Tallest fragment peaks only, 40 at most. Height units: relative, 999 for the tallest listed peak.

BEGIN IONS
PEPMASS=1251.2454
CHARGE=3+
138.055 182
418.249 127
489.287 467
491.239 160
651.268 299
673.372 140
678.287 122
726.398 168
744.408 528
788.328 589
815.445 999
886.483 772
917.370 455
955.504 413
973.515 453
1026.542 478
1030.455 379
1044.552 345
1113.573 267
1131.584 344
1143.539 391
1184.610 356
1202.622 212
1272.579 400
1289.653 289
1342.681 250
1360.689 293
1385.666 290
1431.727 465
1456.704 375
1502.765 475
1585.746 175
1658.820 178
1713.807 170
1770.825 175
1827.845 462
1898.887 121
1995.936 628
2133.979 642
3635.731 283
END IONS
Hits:
  (+229.16)-STAPSAAASASASAAASS(+79.97)PAGGGAEALELLEHC(+57.02)GVC(+57.02)R, probability 0.95
Matched intensity: 91%
Bond coverage: 29 of 36
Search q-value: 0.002
Species: Homo sapiens
Observed mass: 3750.714 Da
Residues whose order the peaks leave open: S1-T2, P4-S5, S17-S18, G23-A24, G34-R37
Fragment matches: 491.239 [y4] | 651.268 [y5] | 788.328 [y6] | 917.370 [y7] | 1030.455 [y8] | 1143.539 [y9] | 1272.579 [y10] | 1385.666 [y11] | 1456.704 [y12] | 1585.746 [y13] | 1713.807 [y15] | 1770.825 [y16] | 1827.845 [y17] | 1898.887 [y18] | 1995.936 [y19] | 418.249 [b2] | 489.287 [b3] | 673.372 [b5] | 744.408 [b6] | 815.445 [b7] | 886.483 [b8] | 973.515 [b9] | 1044.552 [b10] | 1131.584 [b11] | 1202.622 [b12] | 1289.653 [b13] | 1360.689 [b14] | 1431.727 [b15] | 1502.765 [b16] | 726.398 [b6-H2O] | 955.504 [b9-H2O] | 1026.542 [b10-H2O] | 1113.573 [b11-H2O] | 1184.610 [b12-H2O] | 1342.681 [b14-H2O] | 1658.820 [b18-H3PO4]

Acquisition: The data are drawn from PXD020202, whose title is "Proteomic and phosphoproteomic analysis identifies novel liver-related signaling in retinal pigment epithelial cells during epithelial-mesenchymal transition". Derived from Homo sapiens. Experimental condition: strain: hiPSC-derived retinal pigment epithelium (from IMR-90 fibroblast iPSCs); material: cells. The digesting enzyme was trypsin. The spectra were recorded on Q Exactive. Peaks come from MaxQuant's processed lists, in which most multiply charged fragments are given as 1+.